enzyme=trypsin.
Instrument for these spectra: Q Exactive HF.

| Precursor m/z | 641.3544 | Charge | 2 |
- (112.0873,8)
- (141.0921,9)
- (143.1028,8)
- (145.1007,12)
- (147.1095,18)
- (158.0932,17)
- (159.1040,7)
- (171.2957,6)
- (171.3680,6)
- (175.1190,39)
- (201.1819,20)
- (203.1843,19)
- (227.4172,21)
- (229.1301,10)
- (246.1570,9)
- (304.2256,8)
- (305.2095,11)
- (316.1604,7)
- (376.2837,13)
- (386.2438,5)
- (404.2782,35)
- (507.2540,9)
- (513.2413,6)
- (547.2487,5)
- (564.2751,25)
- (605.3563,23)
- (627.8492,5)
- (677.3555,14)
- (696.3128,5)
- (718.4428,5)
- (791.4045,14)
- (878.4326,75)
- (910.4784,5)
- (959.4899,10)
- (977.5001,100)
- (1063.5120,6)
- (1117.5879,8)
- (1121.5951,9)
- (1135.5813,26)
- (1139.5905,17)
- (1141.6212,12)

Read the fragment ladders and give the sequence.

The neutral mass is 1280.694 Da for the 2+ precursor at m/z 641.3544.

y ladder as read from the C-terminus, with water plus a proton (19.018) as the base:
y1 175.1190: +156.1012 = R
y2 246.1570: +71.0380 = A
y? 507.2540: +261.0970 = a gap that may be C(+57.02) + T, or F + N, or M(+15.99) + N (this step gives no order)
y? 564.2751: +57.0211 = G
y? 677.3555: +113.0804 = L/I
y? 791.4045: +114.0490 = N
y? 878.4326: +87.0281 = S
Gap from the last y ion to MH+: 403.27 = V with the terminal +304.21

b series (read from the N-terminus; start 1.007, a proton):
b1 404.2782: +403.2709 = V with the terminal +304.21
b3 605.3563: +201.0781 = a gap that may be N + S (this step gives no order)
b4 718.4428: +113.0865 = L/I

Reading, N- to C-terminus: [+304.2054]-VSNLG[gap 261.0970]AR (unresolved stretches are given as masses). I and L are not distinguished.

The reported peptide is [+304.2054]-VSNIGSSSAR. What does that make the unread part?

261.0970 Da is SSS, whose residues add up to 261.096.
The whole peptide comes to 1280.699 Da, against 1280.694 measured.

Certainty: 0.99
What each peak is:
  112.09 immonium R-NH3
  158.09 y1-NH3+
  175.12 y1+
  229.13 y2-NH3+
  246.16 y2+
  316.16 y3-NH3+
  376.28 a1+
  404.28 b1+
  507.25 y5+
  547.25 y6-NH3+
  564.28 y6+
  605.36 b3+
  677.36 y7+
  718.44 b4+
  791.40 y8+
  878.43 y9+